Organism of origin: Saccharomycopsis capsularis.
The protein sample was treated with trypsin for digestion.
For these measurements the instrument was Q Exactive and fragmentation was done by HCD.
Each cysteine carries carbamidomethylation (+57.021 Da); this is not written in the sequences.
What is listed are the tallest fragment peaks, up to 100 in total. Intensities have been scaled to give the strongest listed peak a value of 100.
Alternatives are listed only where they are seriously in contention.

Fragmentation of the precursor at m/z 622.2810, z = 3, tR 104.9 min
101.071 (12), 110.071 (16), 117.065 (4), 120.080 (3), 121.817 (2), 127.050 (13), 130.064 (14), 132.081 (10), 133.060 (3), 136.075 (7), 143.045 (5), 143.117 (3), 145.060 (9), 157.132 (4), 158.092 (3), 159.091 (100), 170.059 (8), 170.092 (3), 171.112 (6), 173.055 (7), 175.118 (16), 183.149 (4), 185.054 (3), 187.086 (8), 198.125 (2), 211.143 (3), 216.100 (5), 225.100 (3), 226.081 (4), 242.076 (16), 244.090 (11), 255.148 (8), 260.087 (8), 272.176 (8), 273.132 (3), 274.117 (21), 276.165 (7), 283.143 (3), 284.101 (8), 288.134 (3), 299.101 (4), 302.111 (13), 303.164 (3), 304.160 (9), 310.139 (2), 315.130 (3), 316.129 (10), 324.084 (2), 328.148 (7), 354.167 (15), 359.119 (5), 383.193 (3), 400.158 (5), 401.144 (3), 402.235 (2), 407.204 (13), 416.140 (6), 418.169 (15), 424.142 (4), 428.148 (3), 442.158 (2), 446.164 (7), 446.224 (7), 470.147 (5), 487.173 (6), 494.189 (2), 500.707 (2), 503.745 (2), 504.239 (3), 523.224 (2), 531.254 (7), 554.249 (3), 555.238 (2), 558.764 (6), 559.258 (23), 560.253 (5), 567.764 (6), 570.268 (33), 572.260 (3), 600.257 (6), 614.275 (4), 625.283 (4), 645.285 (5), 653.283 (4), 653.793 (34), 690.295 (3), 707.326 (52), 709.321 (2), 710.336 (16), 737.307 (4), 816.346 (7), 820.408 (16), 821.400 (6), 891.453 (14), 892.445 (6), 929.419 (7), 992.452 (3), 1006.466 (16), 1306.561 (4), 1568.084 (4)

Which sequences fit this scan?
1. GSDWLGDQDAIHYMTR	very strong, 99%

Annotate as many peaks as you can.
immonium Q (101.07), immonium H (110.07), a2 (117.07), b2-18 (127.05), immonium Y (136.08), internal-LG-28 (143.12), b2 (145.06), y1-17 (158.09), immonium W (159.09), internal-LG (171.11), internal-GD (173.06), y1 (175.12), b3-18 (242.08), internal-DQ (244.09), b3 (260.09), internal-DW-28 (274.12), y2 (276.17), internal-DW (302.11), internal-QDA (315.13), y5^2+ (354.17), internal-DQD (359.12), y3 (407.20), internal-GDQD (416.14), a4 (418.17), b4 (446.16), y7^2+ (446.22), y8^2+ (503.75), y9-18^2+ (558.76), y9^2+ (567.76), y4 (570.27), y10^2+ (625.28), y11-17^2+ (645.29), y11^2+ (653.79), y5-17 (690.30), y5 (707.33), y12^2+ (710.34), y6 (820.41), y7 (891.45), y8 (1006.47)

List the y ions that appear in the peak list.
y1, y2, y3, y4, y5, y6, y7, y8, y9, y10, y11 and y12.

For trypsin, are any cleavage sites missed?
None were missed.

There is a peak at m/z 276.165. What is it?
The identity of the m/z 276.165 peak is y2: the last 2 residues (TR), charge 1+.

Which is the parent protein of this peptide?
Succinate dehydrogenase [ubiquinone] flavoprotein subunit, mitochondrial (DASC09_063460, A0AAV5QX09, Saccharomycopsis crataegensis), residues 126 to 141.